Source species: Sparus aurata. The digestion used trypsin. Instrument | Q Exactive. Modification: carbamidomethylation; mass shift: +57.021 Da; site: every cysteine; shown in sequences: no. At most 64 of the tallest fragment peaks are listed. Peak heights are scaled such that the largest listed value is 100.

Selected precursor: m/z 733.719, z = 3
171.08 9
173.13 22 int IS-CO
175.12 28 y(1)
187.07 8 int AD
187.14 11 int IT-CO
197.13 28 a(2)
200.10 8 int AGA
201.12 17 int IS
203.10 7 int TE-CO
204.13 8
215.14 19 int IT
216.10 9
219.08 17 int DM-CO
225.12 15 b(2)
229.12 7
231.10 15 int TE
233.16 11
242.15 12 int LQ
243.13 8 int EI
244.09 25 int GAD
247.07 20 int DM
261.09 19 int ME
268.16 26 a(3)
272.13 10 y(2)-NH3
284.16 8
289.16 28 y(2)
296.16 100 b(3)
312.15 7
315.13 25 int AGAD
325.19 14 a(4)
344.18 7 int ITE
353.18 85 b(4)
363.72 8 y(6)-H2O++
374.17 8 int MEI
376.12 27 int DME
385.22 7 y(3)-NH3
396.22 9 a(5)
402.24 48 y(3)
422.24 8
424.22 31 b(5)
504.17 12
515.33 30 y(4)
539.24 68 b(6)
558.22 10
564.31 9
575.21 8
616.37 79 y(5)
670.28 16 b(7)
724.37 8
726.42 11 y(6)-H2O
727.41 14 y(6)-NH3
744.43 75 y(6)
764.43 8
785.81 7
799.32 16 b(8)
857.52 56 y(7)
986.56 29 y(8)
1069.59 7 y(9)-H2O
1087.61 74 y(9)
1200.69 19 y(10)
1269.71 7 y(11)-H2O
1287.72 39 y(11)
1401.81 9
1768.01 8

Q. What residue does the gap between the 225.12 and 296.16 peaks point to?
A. The residue mass of alanine (A) is 71.04, which matches the gap of 71.04.

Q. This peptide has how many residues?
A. The peptide has 20 residues.

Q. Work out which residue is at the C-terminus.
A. It is arginine (R).

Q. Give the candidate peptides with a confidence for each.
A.
  (pyro)-QLAGADMEISITELQTILNR (high)

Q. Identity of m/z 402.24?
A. At m/z 402.24 the ion is y(3), which denotes the last 3 residues (LNR), charge 1+.

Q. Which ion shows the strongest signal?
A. m/z 296.16 is identified as b(3), representing the first 3 residues (QLA), charge 1+.

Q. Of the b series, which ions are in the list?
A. b2, b3, b4, b5, b6, b7 and b8.

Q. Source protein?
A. Calpain-1 catalytic subunit (CAPN1, A0A671V5F1), residues 544 to 563; the same sequence is also encoded elsewhere (other genes: 1).